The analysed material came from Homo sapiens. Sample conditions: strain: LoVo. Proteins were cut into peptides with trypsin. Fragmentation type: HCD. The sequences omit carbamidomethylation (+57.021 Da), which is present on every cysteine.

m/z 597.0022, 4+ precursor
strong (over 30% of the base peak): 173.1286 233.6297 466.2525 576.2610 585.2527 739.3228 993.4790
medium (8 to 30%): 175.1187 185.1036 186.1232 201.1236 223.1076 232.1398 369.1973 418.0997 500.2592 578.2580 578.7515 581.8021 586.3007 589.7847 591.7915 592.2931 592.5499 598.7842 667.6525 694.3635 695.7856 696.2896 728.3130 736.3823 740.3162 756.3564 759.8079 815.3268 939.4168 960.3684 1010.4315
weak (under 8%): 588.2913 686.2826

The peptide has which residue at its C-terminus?
Arginine, symbol R.

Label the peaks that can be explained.
y4++ 233.6297 | b6+ 576.2610 | y4+ 466.2525 | b7+ 739.3228 | y13++ 759.8079 | y3+ 369.1973 | y2+ 232.1398 | b17++ 960.3684 | b2+ 186.1232 | y10++ 578.2580 | y8+ 939.4168 | y14-NH3++ 815.3268 | y3++ 185.1036 | y1+ 175.1187 | y12-H2O++ 686.2826

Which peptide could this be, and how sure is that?
KGSSTDYQESM(ox)DTDKDDPHGR - high

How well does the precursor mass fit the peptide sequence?
That is an error of -1.1 ppm, since the calculated m/z is 597.0028.